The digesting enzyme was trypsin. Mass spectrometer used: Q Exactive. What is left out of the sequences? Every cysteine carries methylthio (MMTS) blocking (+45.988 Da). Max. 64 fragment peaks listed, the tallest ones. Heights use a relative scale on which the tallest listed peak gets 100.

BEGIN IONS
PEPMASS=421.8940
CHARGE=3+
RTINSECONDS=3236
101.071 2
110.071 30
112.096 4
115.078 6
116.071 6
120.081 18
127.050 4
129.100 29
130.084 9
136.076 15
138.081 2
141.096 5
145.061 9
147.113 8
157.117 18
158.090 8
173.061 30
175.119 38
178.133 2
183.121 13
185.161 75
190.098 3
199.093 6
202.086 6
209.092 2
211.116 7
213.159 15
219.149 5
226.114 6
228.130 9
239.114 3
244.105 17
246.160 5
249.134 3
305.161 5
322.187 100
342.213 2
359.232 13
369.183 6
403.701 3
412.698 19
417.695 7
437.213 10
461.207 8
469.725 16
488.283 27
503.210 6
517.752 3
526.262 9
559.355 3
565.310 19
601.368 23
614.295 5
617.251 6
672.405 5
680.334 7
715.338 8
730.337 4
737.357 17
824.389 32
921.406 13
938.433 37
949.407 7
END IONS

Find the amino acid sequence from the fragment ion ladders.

The precursor has m/z 421.8940 and charge 3+, which gives a neutral mass of 1262.660 Da.

For the y series, read from the C-terminus and start from water plus a proton (19.018):
y1 175.119: +156.101 = R
y2 322.187: +147.068 = F
y3 437.213: +115.026 = D
y4 565.310: +128.097 = K
y5 680.334: +115.024 = D
y6 737.357: +57.023 = G
y7 824.389: +87.032 = S
y8 938.433: +114.044 = N
Remainder from the last y ion to MH+: 325.23 = a gap, not read here

Putting the steps together: <gap 325.23>NSGDKDFR. This is not a full sequence.

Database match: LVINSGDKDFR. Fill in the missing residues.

Gap 325.23 -> LVI (325.237)
Whole peptide: calculated 1262.662 Da, measured 1262.660.

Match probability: 99%
Peak annotations:
120.081 F immonium
127.050 internal SG-H2O
145.061 internal SG
158.090 y1-NH3
175.119 y1
213.159 b2
305.161 y2-NH3
322.187 y2
369.183 y6++
412.698 y7++
437.213 y3
461.207 y8-NH3++
469.725 y8++
517.752 y9-NH3++
526.262 y9++
565.310 y4
680.334 y5
737.357 y6
824.389 y7
921.406 y8-NH3
938.433 y8